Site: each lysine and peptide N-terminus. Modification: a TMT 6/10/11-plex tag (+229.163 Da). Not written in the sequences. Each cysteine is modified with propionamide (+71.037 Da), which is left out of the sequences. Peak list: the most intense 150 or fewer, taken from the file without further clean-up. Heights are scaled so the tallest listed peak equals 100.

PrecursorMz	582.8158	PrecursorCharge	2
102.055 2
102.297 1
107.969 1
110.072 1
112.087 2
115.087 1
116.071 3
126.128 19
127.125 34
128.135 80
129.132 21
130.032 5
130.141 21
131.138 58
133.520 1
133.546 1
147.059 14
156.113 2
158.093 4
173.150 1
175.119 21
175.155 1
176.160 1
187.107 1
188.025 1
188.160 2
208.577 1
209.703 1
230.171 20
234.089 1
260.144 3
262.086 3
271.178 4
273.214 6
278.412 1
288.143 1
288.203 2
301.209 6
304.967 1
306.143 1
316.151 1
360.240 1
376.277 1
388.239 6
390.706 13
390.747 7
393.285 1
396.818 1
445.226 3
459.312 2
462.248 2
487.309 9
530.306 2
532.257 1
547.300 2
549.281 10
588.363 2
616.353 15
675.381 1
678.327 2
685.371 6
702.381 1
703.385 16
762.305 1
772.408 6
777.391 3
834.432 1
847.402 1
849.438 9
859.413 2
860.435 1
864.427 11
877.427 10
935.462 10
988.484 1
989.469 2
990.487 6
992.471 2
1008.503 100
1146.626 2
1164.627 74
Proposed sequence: ASVESCIR (prob. 99%)
Modifications: only the fixed ones
Molecular formula: C45[13C]4H86N13[15N]O16S
Calculated mass: 1163.6171 Da
Precursor mass error: -0.1 ppm
Cleavages seen: 7 of 7
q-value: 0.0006
Measured neutral mass: 1163.617 Da
Explained peaks:
102.055	immonium E
112.087	immonium R-NH3
126.128	reporter
127.125	reporter
128.135	reporter
129.132	reporter
130.141	reporter
131.138	reporter
158.093	y1-NH3
175.119	y1
230.171	intact tag
271.178	y2-NH3
273.214	a1
288.203	y2
301.209	b1
316.151	internal SVE
360.240	a2
388.239	b2
445.226	y3-NH3
459.312	a3
462.248	y3
487.309	b3
532.257	y4-NH3
549.281	y4
616.353	b4
678.327	y5
685.371	b5-H2O
703.385	b5
777.391	y6
847.402	y7-NH3
849.438	a6
859.413	b6-H2O
864.427	y7
877.427	b6
1164.627	prec

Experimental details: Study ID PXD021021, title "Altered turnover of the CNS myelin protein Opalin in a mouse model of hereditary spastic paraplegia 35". The analysed material came from Mus musculus. Peptides were generated by digestion with trypsin. What were the spectra measured on? LTQ Orbitrap Velos. Processing: isotope clusters collapsed and converted to charge 1; other peaks left as measured.